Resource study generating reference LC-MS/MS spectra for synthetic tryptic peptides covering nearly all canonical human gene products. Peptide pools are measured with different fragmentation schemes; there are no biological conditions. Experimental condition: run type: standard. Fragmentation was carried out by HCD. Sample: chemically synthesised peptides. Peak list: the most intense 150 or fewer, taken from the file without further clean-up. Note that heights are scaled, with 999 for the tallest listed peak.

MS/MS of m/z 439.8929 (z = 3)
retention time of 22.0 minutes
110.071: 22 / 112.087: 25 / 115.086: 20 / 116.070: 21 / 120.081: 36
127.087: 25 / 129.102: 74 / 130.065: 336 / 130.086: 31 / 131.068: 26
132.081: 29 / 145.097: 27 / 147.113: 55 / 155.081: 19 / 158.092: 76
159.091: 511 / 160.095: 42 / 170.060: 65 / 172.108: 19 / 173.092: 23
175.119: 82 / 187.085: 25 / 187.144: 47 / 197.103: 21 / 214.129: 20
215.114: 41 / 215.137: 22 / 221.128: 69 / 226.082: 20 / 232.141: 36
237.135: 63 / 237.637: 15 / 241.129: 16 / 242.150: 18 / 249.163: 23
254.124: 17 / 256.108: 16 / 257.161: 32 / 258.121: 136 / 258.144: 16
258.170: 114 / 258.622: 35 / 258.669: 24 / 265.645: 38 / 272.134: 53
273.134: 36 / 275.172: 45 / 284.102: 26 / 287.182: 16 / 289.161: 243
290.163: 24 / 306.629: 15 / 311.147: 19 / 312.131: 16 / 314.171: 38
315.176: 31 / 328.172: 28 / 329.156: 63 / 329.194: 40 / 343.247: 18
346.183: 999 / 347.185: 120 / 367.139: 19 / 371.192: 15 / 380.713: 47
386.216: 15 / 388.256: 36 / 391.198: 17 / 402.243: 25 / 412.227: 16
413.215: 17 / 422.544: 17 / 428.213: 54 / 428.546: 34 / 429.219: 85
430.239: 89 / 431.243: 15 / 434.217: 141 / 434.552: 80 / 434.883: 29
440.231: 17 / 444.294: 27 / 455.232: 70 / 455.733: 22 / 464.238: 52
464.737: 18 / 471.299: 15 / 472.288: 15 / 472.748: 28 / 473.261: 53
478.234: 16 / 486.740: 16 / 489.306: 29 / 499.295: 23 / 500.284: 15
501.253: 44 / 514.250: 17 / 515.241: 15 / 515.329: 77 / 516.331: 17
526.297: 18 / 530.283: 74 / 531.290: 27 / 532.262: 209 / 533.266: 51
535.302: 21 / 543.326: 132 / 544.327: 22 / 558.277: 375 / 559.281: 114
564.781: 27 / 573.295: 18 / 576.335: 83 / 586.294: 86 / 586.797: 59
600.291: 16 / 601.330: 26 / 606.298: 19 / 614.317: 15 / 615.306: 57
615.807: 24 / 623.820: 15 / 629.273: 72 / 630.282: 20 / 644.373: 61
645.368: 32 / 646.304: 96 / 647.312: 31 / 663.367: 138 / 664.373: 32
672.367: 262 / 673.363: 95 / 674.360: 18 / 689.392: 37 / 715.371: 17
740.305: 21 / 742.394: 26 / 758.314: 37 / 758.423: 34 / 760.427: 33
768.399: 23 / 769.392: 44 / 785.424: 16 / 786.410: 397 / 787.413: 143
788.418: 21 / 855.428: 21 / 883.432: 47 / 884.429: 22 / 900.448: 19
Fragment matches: 175.119 y1 +R, 232.141 y2 +G, 289.161 y3 +G, 346.183 y4 +G, 532.262 y5 +W, 646.304 y6 +N, 573.295 y10^2+, 623.820 y11^2+ +T, 173.092 b2 +AT, 329.194 b3 +R, 430.239 b4 +T, 543.326 b5 +I, 672.367 b6 +E, 786.410 b7 +N, 158.092 y1-17, 214.129 y2-18, 215.114 y2-17, 272.134 y3-17, 329.156 y4-17, 515.241 y5-17, 258.121 y5-17^2+, 629.273 y6-17, 758.314 y7-17, 564.781 y10-17^2+, 615.306 y11-17^2+, 155.081 b2-18, 412.227 b4-18, 413.215 b4-17, 526.297 b5-17, 328.172 b6-17^2+, 768.399 b7-18, 478.234 b8-17^2+, 145.097 a2, 402.243 a4, 515.329 a5, 644.373 a6, 434.217 precursor-17^3+, 187.144 int. TI-28, 215.137 int. TI, 472.288 int. TRTI, 500.284 int. RTIE, 112.087 imm. R-17, 159.091 imm. W, 160.095 imm. W isotope, 258.622 y5-17^2+ isotope, 290.163 y3 isotope, 347.185 y4 isotope, 431.243 b4 isotope, 434.552 precursor-17^3+ isotope, 434.883 precursor-17^3+ 2nd isotope, 516.331 a5 isotope, 533.266 y5 isotope, 544.327 b5 isotope, 615.807 y11-17^2+ isotope, 630.282 y6-17 isotope, 647.312 y6 isotope, 787.413 b7 isotope, 788.418 b7 2nd isotope
Proposed peptide: ATRTIENWGGGR
Confidence: secure
Modified residues: none
Elemental formula: C55H88N20O18
Backbone bonds with an ion: 11 of 11
Observed mass: 1316.657 Da
Residues the ladder does not order: none